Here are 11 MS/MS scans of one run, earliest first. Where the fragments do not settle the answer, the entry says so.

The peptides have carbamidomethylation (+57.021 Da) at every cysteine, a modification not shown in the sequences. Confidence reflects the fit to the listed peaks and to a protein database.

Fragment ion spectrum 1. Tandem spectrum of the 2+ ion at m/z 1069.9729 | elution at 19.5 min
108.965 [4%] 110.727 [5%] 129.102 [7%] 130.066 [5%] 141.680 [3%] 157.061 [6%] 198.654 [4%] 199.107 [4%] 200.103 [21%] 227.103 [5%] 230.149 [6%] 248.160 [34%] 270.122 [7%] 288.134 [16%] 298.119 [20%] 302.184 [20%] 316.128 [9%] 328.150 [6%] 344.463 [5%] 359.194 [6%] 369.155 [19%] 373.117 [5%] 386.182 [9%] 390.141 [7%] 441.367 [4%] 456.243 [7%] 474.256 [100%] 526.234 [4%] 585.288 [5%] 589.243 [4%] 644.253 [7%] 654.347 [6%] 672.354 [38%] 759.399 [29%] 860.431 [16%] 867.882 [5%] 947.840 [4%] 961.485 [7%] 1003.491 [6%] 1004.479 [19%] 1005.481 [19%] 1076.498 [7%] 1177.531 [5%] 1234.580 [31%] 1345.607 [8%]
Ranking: {"EWAQM(+15.99)NQGTDTTSPTPETK at M+1": "98%"}
Calculated monoisotopic mass: 2136.9270 Da | Species: Phaeodactylum tricornutum | Measured neutral mass: 2137.931 Da (M+1 peak) | Order not fixed by the main ion series: E1-W2, A3-Q7, G8-T9, P14-T15, P16-E17, T18-K19
Peaks accounted for:
ion	m/z
y1-18	129.102
int. PT	199.107
int. AQ	200.103
int. PE	227.103
y2-18	230.149
y2	248.160
a2	288.134
b2-18	298.119
b2	316.128
int. TPE	328.150
y3-18	359.194
b3-18	369.155
int. WAQ	386.182
int. QM(+15.99)N	390.141
y4-18	456.243
y4	474.256
b5-18	644.253
y6-18	654.347
y6	672.354
y7	759.399
y8	860.431
y16-17(2+)	867.882
y9	961.485
y10	1076.498
y12	1234.580
y13-17	1345.607

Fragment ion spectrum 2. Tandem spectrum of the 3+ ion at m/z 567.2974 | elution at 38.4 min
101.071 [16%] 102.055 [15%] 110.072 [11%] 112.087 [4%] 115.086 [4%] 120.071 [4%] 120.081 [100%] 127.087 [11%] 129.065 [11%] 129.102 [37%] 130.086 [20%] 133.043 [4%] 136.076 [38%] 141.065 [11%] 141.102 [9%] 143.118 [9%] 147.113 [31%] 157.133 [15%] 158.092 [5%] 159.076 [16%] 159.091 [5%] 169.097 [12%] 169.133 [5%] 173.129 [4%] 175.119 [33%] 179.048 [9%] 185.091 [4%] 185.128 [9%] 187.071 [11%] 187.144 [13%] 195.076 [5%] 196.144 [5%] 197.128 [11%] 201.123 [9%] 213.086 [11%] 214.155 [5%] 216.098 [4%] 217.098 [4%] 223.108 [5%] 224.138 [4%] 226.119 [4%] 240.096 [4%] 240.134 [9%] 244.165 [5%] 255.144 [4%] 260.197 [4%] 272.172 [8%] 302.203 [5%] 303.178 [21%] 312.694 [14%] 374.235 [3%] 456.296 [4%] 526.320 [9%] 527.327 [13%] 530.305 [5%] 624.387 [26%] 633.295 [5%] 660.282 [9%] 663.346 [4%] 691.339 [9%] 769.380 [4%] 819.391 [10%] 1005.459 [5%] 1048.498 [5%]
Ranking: {"(+42.01)-RIESYQEGAPAAIPR": "60%", "anything else": "40%"}
Measured neutral mass: 1698.870 Da
Peaks accounted for:
ion	m/z
imm(Q)	101.071
imm(E)	102.055
imm(R-17)	112.087
imm(Y)	136.076
y1-17	158.092
y1	175.119
int. GAP	226.119
int. APA	240.134
y2-17	255.144
y2	272.172
y6(2+)	312.694
y4	456.296
y5	527.327
y6	624.387
a5	663.346
b5	691.339
b6	819.391
b8	1005.459

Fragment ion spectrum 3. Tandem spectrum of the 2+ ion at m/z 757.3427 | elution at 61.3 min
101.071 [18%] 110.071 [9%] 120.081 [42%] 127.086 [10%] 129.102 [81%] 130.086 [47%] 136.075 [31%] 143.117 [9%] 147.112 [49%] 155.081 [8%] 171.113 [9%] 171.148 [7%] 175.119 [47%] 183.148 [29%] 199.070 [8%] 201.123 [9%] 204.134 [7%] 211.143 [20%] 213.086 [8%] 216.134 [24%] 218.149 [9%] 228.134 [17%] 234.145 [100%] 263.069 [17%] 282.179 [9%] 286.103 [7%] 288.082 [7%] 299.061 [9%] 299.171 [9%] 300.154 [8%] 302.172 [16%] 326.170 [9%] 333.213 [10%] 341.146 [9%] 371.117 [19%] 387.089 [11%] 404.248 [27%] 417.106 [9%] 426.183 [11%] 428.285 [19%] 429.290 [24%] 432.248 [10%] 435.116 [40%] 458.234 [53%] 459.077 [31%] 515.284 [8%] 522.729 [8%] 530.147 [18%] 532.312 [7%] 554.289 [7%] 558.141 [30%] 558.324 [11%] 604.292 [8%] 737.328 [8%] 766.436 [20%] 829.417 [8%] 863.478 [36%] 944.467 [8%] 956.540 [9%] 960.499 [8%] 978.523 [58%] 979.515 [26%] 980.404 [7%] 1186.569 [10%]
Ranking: {"M(+15.99)DGDVPDIVQAVSK with an aluminium ion in place of three protons (+23.958 Da) (unlocalised)": "90%"}
Species: Phaeodactylum tricornutum | Measured neutral mass: 1512.671 Da
Peaks accounted for:
ion	m/z
imm(Q)	101.071
y1-18	129.102
y1-17	130.086
y1	147.112
b2-64	199.070
y2-18	216.134
y2	234.145
b2	263.069
int. VQA	299.171
int. PDI	326.170
y3	333.213
y4	404.248
b4	459.077
y5-17	515.284
a5	530.147
y5	532.312
b5	558.141
y9	956.540

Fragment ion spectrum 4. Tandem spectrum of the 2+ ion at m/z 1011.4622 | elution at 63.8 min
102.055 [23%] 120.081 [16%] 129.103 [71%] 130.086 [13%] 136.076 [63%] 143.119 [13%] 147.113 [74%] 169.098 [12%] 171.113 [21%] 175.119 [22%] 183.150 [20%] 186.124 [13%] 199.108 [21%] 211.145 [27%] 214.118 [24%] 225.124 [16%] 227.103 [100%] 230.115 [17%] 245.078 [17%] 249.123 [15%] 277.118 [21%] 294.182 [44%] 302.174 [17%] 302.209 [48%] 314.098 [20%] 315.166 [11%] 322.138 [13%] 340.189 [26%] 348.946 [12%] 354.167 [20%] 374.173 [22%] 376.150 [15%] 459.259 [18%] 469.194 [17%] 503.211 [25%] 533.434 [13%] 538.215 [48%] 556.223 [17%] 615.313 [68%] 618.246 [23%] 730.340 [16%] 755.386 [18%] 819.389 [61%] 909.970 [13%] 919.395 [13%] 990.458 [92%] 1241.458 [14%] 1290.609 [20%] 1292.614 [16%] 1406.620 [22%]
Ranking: {"IPEFEN(+0.98)GKDPYDTGYFK at M+1": "90%"}
Calculated monoisotopic mass: 2019.9102 Da | Species: Phaeodactylum tricornutum | Measured neutral mass: 2020.910 Da (M+1 peak) | Order not fixed by the main ion series: I1-P2, F4-N6, G7-D9, P10-Y11, T13-Y15
Peaks accounted for:
ion	m/z
imm(E)	102.055
imm(F)	120.081
y1-18	129.103
y1-17	130.086
imm(Y)	136.076
y1	147.113
a2	183.150
b2	211.145
y2	294.182
int. TGY	322.138
b3	340.189
int. PEF	374.173
int. DPY	376.150
int. PEFE	503.211
y5	615.313
int. PEFEN(+0.98)	618.246
y6	730.340
y8	990.458
y11	1290.609
b12	1406.620

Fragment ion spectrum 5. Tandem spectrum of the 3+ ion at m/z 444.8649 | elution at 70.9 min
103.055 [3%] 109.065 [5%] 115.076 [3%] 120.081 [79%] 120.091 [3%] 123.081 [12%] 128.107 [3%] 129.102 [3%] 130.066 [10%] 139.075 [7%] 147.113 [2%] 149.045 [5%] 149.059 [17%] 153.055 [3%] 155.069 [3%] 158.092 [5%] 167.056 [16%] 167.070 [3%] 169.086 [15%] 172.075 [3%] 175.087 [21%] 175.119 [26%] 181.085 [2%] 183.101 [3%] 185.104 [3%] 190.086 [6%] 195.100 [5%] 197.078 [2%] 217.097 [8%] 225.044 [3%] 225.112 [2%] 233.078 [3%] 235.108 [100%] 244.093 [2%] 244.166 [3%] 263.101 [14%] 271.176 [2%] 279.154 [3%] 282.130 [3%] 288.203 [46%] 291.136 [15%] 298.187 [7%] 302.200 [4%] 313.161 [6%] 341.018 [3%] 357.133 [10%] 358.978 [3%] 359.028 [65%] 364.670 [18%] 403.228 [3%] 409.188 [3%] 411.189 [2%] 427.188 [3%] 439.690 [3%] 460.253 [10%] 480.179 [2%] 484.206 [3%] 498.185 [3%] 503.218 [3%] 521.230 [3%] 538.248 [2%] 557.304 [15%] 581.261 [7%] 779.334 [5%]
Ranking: {"DFVGGEFPGDLR plus an aluminium ion in place of three protons (+23.958 Da), site not determined": "90%"}
Species: Phaeodactylum tricornutum | Measured neutral mass: 1331.573 Da
Peaks accounted for:
ion	m/z
imm(F)	120.081
y1-17	158.092
y1	175.119
a2	235.108
int. GGE	244.093
b2	263.101
y2-17	271.176
y5-18(2+)	282.130
y2	288.203
y5(2+)	291.136
y6(2+)	364.670
y3	427.188
y4	484.206
y5	581.261

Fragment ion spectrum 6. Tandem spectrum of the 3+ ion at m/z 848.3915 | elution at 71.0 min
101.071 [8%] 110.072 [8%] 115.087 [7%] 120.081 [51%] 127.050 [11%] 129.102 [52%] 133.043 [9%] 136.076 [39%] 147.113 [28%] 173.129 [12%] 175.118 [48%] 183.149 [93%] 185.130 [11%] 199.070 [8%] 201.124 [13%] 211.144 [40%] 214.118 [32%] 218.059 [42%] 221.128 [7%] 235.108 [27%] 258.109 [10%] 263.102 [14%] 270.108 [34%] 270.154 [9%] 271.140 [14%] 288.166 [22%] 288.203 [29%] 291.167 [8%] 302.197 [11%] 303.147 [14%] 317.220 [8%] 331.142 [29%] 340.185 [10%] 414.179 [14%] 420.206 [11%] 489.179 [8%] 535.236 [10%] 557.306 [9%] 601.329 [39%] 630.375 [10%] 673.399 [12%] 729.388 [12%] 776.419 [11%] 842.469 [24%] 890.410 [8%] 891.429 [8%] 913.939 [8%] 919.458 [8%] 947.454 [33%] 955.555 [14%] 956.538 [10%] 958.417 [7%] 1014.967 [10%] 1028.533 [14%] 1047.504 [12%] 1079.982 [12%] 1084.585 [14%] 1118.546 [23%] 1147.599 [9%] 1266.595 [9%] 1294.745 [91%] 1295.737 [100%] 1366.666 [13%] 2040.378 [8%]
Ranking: {"GDPIMSDSEFDSLKQDLKDEGSK at M+2": "55%", "GDPIMSDSEFDSLKQ(+0.98)DLKDEGSK at M+1": "35%"}
The extra dalton could be deamidation or an isotope peak.
Species: Phaeodactylum tricornutum | Measured neutral mass: 2542.153 Da (M+2 peak)
Peaks accounted for (top candidate):
ion	m/z
imm(Q)	101.071
imm(F)	120.081
y1-18	129.102
y1	147.113
b3	270.108
y3	291.167
y4	420.206
y5	535.236
y7	776.419
y8	891.429
y19(2+)	1079.982
y10	1147.599

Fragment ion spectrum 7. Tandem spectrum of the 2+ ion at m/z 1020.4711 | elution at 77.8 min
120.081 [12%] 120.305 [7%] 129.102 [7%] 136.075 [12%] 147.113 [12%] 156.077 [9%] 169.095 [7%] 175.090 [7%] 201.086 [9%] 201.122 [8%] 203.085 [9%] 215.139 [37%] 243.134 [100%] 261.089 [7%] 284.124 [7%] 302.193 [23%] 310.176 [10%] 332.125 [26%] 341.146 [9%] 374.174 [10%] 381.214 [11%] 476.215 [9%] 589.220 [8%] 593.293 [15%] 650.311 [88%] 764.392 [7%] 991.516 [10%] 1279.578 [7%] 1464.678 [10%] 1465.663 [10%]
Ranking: {"IEMAESGDVDDLLGPDAYK at M+2": "99%"}
Calculated monoisotopic mass: 2036.9249 Da | Species: Phaeodactylum tricornutum | Measured neutral mass: 2038.928 Da (M+2 peak) | Order not fixed by the main ion series: I1-E2, A4-E5, S6-D10, D11-L13, P15-D16
Peaks accounted for:
ion	m/z
y1-18	129.102
imm(Y)	136.075
y1	147.113
int. MA-28	175.090
int. AE	201.086
int. MA	203.085
a2	215.139
b2	243.134
int. EM	261.089
int. PDA	284.124
y2	310.176
int. EMA	332.125
int. GPDA	341.146
b3	374.174
y3	381.214
y5	593.293
y6	650.311
y9	991.516
y14	1464.678

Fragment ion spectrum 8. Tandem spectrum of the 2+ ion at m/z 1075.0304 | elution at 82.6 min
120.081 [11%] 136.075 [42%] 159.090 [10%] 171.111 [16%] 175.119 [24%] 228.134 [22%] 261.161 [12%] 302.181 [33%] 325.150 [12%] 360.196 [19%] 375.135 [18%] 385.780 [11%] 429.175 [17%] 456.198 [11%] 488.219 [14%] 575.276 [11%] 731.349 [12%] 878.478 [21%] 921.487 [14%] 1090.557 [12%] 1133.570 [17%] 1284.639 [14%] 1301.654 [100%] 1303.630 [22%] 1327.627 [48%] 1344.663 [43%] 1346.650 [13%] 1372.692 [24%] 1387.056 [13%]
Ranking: unknown
Measured neutral mass: 2148.046 Da

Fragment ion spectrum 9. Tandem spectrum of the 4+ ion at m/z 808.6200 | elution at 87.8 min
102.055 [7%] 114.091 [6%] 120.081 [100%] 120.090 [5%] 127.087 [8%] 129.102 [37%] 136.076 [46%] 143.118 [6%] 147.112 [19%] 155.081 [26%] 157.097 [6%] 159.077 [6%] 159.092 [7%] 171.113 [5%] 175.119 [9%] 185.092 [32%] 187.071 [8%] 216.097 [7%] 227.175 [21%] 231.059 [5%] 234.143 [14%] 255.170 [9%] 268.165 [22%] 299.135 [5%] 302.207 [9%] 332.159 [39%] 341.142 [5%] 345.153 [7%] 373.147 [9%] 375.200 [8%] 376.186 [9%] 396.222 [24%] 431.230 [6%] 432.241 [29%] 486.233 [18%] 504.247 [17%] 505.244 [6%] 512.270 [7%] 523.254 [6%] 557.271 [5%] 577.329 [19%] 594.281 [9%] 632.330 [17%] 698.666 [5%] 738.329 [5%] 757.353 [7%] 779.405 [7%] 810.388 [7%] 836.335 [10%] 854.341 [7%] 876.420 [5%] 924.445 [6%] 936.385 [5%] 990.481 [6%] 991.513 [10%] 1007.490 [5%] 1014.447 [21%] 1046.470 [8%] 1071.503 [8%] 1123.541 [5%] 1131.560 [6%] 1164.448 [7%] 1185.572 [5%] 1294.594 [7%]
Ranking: {"GGTTGYDMAVALPGLQSGEEGDDDLFKENNK at M+3": "85%", "anything else": "15%"}
Calculated monoisotopic mass: 3227.4565 Da | Measured neutral mass: 3230.451 Da (M+3 peak) | Order not fixed by the main ion series: G1-T3, T4-A9, V10-L12, P13-E20, G21-L25
Peaks accounted for:
ion	m/z
imm(E)	102.055
imm(F)	120.081
y1-18	129.102
imm(Y)	136.076
y1	147.112
b3	216.097
int. LPG	268.165
b4-18	299.135
y3	375.200
int. DLF	376.186
int. PGLQ	396.222
y4-18	486.233
y4	504.247
y5	632.330
y6	779.405
b9-18	836.335
b9	854.341
y8-17	990.481
y19(2+)	1046.470
y11	1294.594

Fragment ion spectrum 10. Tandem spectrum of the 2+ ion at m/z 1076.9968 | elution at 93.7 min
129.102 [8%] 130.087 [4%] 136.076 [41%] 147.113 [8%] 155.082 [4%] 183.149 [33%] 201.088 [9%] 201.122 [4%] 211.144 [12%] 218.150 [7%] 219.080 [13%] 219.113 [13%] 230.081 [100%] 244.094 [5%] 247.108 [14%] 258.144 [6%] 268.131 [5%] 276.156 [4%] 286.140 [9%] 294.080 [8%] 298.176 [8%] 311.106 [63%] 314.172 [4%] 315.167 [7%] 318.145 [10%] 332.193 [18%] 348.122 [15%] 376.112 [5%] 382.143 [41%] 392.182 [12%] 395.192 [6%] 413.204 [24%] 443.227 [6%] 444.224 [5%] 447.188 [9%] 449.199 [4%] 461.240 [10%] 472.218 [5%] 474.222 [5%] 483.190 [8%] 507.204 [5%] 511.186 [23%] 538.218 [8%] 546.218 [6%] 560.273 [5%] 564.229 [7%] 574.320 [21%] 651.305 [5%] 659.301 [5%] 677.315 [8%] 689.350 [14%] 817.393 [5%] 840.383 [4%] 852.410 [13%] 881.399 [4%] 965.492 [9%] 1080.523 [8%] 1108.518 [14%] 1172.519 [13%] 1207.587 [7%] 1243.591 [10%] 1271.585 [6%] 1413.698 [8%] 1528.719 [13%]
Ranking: {"YM(+15.99)AEIN(+0.98)GIYDLYDLENAK at M+1": "90%"}
Calculated monoisotopic mass: 2150.9718 Da | Species: Phaeodactylum tricornutum | Measured neutral mass: 2151.979 Da (M+1 peak) | Order not fixed by the main ion series: Y1-M2, G7-I8
Peaks accounted for:
ion	m/z
y1-18	129.102
y1-17	130.087
imm(Y)	136.076
y1	147.113
int. AE	201.088
y2-17	201.122
y2	218.150
int. M(+15.99)A	219.080
int. EN	244.094
b2-64	247.108
int. IN(+0.98)G	286.140
b2	311.106
int. AEI	314.172
y3-17	315.167
b3-64	318.145
y3	332.193
int. M(+15.99)AE	348.122
b3	382.143
int. IYD	392.182
y4-18	443.227
b4-64	447.188
y4	461.240
a4	483.190
b4	511.186
b5-64	560.273
y5	574.320
y6	689.350
y7	852.410
y8	965.492
y9	1080.523
y10	1243.591
y12	1413.698
y13	1528.719

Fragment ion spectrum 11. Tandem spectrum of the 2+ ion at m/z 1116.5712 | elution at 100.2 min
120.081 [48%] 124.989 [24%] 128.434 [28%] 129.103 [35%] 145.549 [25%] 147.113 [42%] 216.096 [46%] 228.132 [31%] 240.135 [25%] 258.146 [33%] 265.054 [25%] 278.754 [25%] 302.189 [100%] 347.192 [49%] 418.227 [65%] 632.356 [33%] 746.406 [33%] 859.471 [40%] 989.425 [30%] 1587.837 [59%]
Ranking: {"AVGSSQNPSMVNTVLNTIAAEK at M+1": "90%"}
Calculated monoisotopic mass: 2230.1263 Da | Species: Phaeodactylum tricornutum | Measured neutral mass: 2231.128 Da (M+1 peak) | Order not fixed by the main ion series: A1-G3, S4-N7, P8-L15, T17-I18, A20-E21
Peaks accounted for:
ion	m/z
y1-18	129.103
y1	147.113
int. SQ	216.096
b3	228.132
y2-18	258.146
y3	347.192
y4	418.227
y6	632.356
y7	746.406
y15	1587.837

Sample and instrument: The sample is from Phaeodactylum tricornutum. The study provides a reference proteome of the model diatom Phaeodactylum tricornutum under nitrogen shortage. Cells were grown for 7 days in triplicate flasks in nitrogen-rich (10N10P) or nitrate-free (00N10P) artificial seawater medium, and proteomes were compared by label-free quantitative proteomics. Conditions of this sample: strain: Pt1 CCMP2561; material: cells; time: 7 days. Protease for the digest: trypsin. Mass spectrometer Q Exactive HF, fragmentation HCD.